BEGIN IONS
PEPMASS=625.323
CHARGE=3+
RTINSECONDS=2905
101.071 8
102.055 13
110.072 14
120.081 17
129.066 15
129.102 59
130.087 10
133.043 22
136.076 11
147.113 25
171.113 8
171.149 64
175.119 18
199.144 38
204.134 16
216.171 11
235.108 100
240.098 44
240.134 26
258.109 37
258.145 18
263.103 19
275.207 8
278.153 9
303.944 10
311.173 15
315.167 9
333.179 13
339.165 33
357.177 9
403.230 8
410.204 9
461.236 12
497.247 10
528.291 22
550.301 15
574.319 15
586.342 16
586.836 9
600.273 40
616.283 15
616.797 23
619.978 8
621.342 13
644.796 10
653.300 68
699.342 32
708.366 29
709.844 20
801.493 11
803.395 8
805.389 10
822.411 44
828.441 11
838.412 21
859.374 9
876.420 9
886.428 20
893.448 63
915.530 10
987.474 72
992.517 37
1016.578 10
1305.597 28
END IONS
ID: VVASVIPDDHNAQPQQR
Match confidence: 90%
Elemental formula: C79H128N26O27; Matched intensity: 24%; Cleavages seen: 5 of 16; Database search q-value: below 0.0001; Organism: Mus musculus; Residues the ladder does not order: A3-V5, P7-Q13, P14-Q16
Annotation:
y1	175.12
y4	528.29
y11	1305.60
y11²⁺	653.30
y12²⁺	709.84
y15²⁺	838.41
b2	199.14
a2	171.15
VAS-H2O internal	240.13
VAS internal	258.15
imm(Q)	101.07
imm(H)	110.07
Probably co-isolated: EQVANSAFVER [z=2] - b2 258.11, b3 357.18, y3 403.23, y4 550.30, y6 708.37, y7 822.41, y8 893.45, y9 992.52

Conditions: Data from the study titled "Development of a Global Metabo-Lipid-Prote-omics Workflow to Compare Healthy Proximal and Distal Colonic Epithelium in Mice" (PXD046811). Sample species: Mus musculus. Experimental condition: genotype: wild type; health: healthy. The proteins were cleaved with trypsin. These are HCD spectra acquired on Q Exactive HF-X.